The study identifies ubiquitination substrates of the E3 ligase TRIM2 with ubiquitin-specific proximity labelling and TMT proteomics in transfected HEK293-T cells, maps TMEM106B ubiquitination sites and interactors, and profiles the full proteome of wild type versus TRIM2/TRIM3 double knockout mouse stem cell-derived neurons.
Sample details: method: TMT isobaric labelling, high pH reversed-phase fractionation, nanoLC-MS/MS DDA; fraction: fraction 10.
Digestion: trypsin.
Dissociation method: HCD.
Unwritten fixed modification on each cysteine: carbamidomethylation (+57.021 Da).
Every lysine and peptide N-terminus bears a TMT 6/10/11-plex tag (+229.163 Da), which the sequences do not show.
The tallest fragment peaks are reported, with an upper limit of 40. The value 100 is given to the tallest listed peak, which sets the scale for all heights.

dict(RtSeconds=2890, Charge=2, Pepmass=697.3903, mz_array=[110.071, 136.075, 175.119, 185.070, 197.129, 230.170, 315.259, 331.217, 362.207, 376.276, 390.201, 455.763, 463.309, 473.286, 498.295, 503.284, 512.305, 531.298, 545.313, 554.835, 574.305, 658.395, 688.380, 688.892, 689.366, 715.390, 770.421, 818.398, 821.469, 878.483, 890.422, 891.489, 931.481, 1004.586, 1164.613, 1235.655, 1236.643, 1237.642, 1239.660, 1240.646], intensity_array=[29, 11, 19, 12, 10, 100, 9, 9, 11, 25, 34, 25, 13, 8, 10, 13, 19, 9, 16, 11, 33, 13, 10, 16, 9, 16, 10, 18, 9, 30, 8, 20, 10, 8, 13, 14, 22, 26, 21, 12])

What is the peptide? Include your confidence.
CIGEELSK
Certainty: firm

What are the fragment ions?
230.17 = cleaved tag; 362.21 = a1+; 376.28 = y1+; 390.20 = b1+; 463.31 = y2+; 503.28 = b2+; 688.38 = precursor-H2O++; 688.89 = precursor-NH3++; 818.40 = b5+; 891.49 = y6+; 931.48 = b6+; 1004.59 = y7+

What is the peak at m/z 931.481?
Peak at m/z 931.481, assigned b6+: the first 6 residues (CIGEEL), charge 1+.

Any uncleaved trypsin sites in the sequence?
No missed cleavages.